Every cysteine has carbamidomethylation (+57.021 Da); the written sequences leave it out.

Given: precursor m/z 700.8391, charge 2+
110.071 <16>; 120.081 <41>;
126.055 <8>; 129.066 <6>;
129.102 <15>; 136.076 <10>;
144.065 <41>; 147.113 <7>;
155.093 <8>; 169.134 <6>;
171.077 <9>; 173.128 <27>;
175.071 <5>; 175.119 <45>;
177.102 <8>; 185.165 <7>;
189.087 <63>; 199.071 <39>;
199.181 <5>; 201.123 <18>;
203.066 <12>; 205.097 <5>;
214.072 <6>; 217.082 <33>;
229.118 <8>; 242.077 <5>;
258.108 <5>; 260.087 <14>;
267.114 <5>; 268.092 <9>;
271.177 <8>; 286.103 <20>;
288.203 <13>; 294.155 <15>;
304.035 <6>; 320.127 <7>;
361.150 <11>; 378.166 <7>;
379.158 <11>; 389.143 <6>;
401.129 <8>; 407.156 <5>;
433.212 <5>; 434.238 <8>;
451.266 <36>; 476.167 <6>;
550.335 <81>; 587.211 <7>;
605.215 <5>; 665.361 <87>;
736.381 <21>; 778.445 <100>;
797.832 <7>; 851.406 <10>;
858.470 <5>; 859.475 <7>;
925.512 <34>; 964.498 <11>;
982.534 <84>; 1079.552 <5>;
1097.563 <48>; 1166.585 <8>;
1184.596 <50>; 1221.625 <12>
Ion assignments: Imm-F = 120.081, Imm-Y = 136.076, internal-SD-CO = 175.071, y1 = 175.119, internal-GF-CO = 177.102, a2 = 189.087, b2-H2O = 199.071, internal-ID-CO = 201.123, internal-SD = 203.066, internal-GF = 205.097, b2 = 217.082, internal-ID = 229.118, internal-SDG-H2O = 242.077, internal-SDG = 260.087, y2-NH3 = 271.177, b3-H2O = 286.103, y2 = 288.203, internal-DGF = 320.127, internal-DVY = 378.166, b4-H2O = 401.129, internal-SDGF = 407.156, y3-NH3 = 434.238, y3 = 451.266, b5 = 476.167, y4 = 550.335, b6-H2O = 605.215, y5 = 665.361, y6 = 778.445, y7 = 925.512, y8 = 982.534, y9-H2O = 1079.552, y9 = 1097.563, y10-H2O = 1166.585, y10 = 1184.596
Best hit: DTSDGFIDVYIR, probability 0.99
Modified residues: none; Formula: C62H93N15O22; Calculated monoisotopic mass: 1399.6620 Da; Precursor mass error: +1.2 ppm; Share of listed intensity explained: 75%; Taxon: Helicobacter cinaedi; Order not fixed by the main ion series: D1-T2

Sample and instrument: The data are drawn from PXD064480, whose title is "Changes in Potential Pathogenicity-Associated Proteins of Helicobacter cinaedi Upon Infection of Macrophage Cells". Taxonomy: Helicobacter cinaedi CCUG 18818 = ATCC BAA-847. Recorded for this sample: strain: ATCC BAA-847. Proteins were cut into peptides with trypsin. Measured on Q Exactive HF.